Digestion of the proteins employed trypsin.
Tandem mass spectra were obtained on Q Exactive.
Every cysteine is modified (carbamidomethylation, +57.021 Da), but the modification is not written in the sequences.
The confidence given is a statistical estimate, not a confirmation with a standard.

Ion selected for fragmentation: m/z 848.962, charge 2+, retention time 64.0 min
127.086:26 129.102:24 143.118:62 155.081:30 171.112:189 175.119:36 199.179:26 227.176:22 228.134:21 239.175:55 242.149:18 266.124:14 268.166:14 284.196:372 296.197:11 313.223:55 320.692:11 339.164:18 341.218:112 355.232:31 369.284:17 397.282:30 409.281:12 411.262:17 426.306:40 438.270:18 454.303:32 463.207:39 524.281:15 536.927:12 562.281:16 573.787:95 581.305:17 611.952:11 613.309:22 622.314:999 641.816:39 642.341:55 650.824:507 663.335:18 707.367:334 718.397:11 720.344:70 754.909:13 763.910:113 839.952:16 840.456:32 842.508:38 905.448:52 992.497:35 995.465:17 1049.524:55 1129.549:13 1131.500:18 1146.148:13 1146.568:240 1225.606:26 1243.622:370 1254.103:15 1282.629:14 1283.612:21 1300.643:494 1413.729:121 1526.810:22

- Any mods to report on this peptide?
  No, none to report.

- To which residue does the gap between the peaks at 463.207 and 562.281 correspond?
  That is a gap of 99.074, so it matches valine (V) (residue mass 99.068).

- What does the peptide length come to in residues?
  A total of 17 residues.

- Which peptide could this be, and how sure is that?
  1. AVILGPPGSGKGTVCQR (confidence 0.99)

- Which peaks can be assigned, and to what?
  175.12 y_1+; 463.21 y_3+; 562.28 y_4+; 720.34 y_6+; 992.50 y_9+; 1049.52 y_10+; 1146.57 y_11+; 573.79 y_11++; 1243.62 y_12+; 622.31 y_12++; 1300.64 y_13+; 650.82 y_13++; 1413.73 y_14+; 707.37 y_14++; 1526.81 y_15+; 763.91 y_15++; 171.11 b_2+; 284.20 b_3+; 397.28 b_4+; 454.30 b_5+; 1129.55 y_11-NH3+; 1225.61 y_12-H2O+; 613.31 y_12-H2O++; 1282.63 y_13-H2O+; 1283.61 y_13-NH3+; 641.82 y_13-H2O++; 754.91 y_15-H2O++; 143.12 a_2+; 369.28 a_4+; 426.31 a_5+; 839.95 parent-H2O++; 840.46 parent-NH3++; 127.09 int GP-CO; 155.08 int GP; 199.18 int IL-CO; 227.18 int IL; 268.17 int LGP; 339.16 int PPGS; 524.28 int PPGSGK